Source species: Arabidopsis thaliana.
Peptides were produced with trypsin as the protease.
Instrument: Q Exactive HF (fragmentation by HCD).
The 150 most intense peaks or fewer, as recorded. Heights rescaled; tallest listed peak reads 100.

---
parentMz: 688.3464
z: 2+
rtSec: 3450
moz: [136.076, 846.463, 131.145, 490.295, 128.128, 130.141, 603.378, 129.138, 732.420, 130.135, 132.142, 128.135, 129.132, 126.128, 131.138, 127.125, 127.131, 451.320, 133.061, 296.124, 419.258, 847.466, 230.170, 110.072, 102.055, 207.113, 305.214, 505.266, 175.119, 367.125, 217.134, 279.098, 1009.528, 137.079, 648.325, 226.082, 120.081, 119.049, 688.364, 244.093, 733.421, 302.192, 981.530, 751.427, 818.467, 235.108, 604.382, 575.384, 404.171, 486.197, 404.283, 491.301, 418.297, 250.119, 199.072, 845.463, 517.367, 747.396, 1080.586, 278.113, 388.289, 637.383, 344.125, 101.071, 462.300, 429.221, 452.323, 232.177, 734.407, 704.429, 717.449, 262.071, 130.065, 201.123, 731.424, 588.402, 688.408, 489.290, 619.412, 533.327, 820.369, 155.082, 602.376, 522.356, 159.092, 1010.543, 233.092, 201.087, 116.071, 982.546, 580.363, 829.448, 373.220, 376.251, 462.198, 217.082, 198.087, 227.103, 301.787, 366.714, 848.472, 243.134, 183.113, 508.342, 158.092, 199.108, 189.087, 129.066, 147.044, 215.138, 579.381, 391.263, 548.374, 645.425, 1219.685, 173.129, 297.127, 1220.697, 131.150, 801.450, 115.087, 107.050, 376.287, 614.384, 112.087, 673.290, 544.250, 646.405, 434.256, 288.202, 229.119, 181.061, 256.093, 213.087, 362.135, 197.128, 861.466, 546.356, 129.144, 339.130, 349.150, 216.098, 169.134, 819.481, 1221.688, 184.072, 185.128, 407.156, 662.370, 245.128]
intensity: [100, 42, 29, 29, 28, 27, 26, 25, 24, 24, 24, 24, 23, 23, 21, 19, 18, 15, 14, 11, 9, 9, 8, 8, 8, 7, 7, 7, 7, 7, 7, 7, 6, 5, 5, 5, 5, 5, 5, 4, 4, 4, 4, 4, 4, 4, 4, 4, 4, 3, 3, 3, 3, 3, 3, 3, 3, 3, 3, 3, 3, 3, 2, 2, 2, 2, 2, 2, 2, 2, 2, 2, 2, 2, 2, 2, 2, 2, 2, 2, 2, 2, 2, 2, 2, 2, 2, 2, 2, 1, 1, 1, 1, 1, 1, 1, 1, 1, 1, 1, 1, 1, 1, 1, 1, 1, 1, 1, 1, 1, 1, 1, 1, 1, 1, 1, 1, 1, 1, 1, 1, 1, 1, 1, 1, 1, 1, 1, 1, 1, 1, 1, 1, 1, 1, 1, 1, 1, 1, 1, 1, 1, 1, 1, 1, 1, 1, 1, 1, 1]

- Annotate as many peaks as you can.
  136.076 imm Y
846.463 b5
131.145 tag reporter
490.295 b2
128.128 tag reporter
130.141 tag reporter
603.378 b3
129.138 tag reporter
732.420 b4
130.135 tag reporter
132.142 tag reporter
128.135 tag reporter
129.132 tag reporter
126.128 tag reporter
131.138 tag reporter
127.125 tag reporter
127.131 tag reporter
296.124 y2
419.258 b1
847.466 b5 isotope
102.055 imm E
207.113 internal YA-CO
305.214 whole tag
279.098 y2-NH3
1009.528 b6
137.079 imm Y isotope
226.082 internal EN-H2O
244.093 internal EN
733.421 b4 isotope
981.530 a6
818.467 a5
235.108 internal YA
604.382 b3 isotope
575.384 a3
491.301 b2 isotope
278.113 y2-H2O
462.300 a2
704.429 a4
848.472 b5 2nd isotope
243.134 internal LE
215.138 internal LE-CO
391.263 a1
297.127 y2 isotope
131.150 tag reporter
129.144 tag reporter
349.150 y3-H2O
216.098 internal EN-CO
185.128 internal AL
407.156 internal ENY

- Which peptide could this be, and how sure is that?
  (+304.21)-NALENYAYN
Confidence in the match: very high

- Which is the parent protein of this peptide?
  Heat shock 70 kDa protein 3 (HSP70-3, O65719), residues 546 to 554 (other genes whose proteins hold it: 5).

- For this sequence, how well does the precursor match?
  The error is +3.1 ppm relative to the theoretical m/z of 688.3443.